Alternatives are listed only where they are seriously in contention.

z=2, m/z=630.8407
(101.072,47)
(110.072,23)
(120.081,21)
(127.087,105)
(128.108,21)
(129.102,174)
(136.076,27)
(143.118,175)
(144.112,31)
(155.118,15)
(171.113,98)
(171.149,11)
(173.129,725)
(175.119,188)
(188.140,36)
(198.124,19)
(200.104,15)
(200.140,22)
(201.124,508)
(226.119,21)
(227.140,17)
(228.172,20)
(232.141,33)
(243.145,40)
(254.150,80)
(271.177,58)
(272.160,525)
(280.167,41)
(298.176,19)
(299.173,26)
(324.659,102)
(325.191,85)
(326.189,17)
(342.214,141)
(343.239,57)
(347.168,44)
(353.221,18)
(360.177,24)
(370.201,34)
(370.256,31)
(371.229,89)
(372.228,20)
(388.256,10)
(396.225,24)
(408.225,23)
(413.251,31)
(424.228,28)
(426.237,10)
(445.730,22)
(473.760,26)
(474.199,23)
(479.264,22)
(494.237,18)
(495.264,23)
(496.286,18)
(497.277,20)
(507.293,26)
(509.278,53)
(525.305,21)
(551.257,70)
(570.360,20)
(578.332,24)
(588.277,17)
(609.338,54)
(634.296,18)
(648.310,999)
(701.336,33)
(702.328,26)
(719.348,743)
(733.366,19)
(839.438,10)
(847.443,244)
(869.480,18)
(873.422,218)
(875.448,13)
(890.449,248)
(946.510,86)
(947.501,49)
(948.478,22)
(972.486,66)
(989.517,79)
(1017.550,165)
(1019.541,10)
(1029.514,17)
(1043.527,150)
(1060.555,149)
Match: TVAVK[Carbamyl]APGFGDR
Confidence in the match: good
Modifications: carbamylation on K5; Molecular formula: C55H89N17O17; Monoisotopic mass: 1259.6622 Da; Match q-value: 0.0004; Stretches of unproven order: T1-V2, G10-D11
Annotation: 120.081 is immonium F, 143.118 is internal VA-CO, 171.113 is internal VA, 173.129 is a2+, 175.119 is y1+, 201.124 is b2+, 226.119 is internal APG, 243.145 is internal K[Carbamyl]A, 254.150 is b3-H2O+, 271.177 is internal VK[Carbamyl], 272.160 is b3+, 324.659 is y6++, 342.214 is internal AVK[Carbamyl], 347.168 is y3+, 353.221 is b4-H2O+, 360.177 is y7++, 371.229 is b4+, 413.251 is internal AVK[Carbamyl]A, 445.730 is y8++, 474.199 is internal PGFGD, 494.237 is y4+, 495.264 is y9++, 525.305 is b5-NH3+, 551.257 is y5+, 648.310 is y6+, 701.336 is y7-H2O+, 702.328 is y7-NH3+, 719.348 is y7+, 873.422 is y8-NH3+, 890.449 is y8+, 972.486 is y9-NH3+, 989.517 is y9+, 1043.527 is y10-NH3+, 1060.555 is y10+

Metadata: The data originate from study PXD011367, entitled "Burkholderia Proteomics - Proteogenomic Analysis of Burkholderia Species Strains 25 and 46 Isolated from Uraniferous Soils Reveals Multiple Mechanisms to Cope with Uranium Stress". Derived from Burkholderia sp. H5.7(2011). Conditions of this sample: strain: SRS-46; genome: SAMN08567954; material: cells; treatment: untreated (no uranium); dose: 0 µM uranium; time: 1 day; medium: 4 M medium with 0.04% yeast extract. Protease for the digest: trypsin. Analysis was carried out on Q Exactive.